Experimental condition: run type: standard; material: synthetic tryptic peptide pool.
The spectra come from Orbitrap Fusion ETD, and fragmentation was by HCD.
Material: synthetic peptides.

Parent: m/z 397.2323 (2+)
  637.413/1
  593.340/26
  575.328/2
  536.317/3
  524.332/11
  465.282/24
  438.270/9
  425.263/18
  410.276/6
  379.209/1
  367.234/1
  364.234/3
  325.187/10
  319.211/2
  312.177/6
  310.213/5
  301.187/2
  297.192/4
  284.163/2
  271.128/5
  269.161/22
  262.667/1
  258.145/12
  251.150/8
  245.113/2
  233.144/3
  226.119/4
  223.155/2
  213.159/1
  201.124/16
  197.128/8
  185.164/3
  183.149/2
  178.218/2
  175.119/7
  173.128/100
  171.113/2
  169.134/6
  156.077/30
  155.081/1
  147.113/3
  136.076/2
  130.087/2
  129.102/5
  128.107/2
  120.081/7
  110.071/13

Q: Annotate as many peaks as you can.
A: 110.071 [imm. H]; 156.077 [y1]; 169.134 [int PV-CO]; 171.113 [int LG]; 173.128 [a2]; 185.164 [int VL-CO]; 197.128 [int PV]; 201.124 [b2]; 213.159 [int VL]; 226.119 [int GAP]; 233.144 [y4++]; 251.150 [y2-H2O]; 258.145 [b3]; 269.161 [y2]; 310.213 [int PVL]; 325.187 [int GAPV]; 465.282 [y4]; 536.317 [y5]; 593.340 [y6]

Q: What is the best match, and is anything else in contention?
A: SLGAPVLH
Chance of being right: 0.95

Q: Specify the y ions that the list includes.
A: y1, y2, y4, y5 and y6.

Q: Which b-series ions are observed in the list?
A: b2 and b3.

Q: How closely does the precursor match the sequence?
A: With a calculated m/z of 397.2320, the error comes to +0.8 ppm.